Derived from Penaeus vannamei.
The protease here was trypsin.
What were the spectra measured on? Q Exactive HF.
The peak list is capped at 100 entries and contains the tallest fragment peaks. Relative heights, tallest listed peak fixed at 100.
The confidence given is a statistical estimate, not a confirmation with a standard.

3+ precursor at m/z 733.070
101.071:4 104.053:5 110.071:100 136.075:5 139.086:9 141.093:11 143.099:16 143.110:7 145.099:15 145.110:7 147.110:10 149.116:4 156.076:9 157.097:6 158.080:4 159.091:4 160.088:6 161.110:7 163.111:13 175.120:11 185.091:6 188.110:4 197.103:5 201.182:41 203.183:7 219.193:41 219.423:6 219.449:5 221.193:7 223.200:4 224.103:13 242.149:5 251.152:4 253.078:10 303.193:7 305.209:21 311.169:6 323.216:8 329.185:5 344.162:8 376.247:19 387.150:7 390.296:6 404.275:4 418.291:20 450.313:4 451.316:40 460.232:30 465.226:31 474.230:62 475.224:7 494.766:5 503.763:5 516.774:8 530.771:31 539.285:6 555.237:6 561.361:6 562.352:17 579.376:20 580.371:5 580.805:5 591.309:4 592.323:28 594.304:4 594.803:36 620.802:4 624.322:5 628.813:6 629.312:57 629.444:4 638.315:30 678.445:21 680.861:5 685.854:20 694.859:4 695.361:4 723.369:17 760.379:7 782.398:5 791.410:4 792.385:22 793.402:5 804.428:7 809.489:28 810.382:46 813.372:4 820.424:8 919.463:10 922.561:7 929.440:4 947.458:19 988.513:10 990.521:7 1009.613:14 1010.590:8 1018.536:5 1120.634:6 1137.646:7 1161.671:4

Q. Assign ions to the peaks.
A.
451.316 y1+ +K[iTRAQ8plex]
579.376 y2+ +Q
678.445 y3+ +V
809.489 y4+ +M
922.561 y5+ +I
1009.613 y6+ +S
1137.646 y7+ +Q
376.247 b1+ +[iTRAQ8plex]-A
592.323 b3+ +TD
723.369 b4+ +M
810.382 b5+ +S
947.458 b6+ +H
474.230 b6++
530.771 b7++ +L
594.803 b8++ +Q
638.315 b9++ +S
694.859 b10++ +I
760.379 b11++ +M
561.361 y2-H2O+
562.352 y2-NH3+
1120.634 y7-NH3+
792.385 b5-H2O+
929.440 b6-H2O+
465.226 b6-H2O++
629.312 b9-H2O++
685.854 b10-H2O++
782.398 a5+
919.463 a6+
242.149 internal-LQ
251.152 internal-HL
101.071 immonium Q
104.053 immonium M
110.071 immonium H
695.361 b10++ M+1

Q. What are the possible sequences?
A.
#1 [iTRAQ8plex]-ATDMSHLQSIMVQK[iTRAQ8plex] (99%)

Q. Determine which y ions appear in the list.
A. y1, y2, y3, y4, y5, y6 and y7.

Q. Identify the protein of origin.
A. Proteasome subunit beta (C7M84_007640, A0A423TBL2), residues 18 to 31.

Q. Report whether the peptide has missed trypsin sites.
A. None were missed.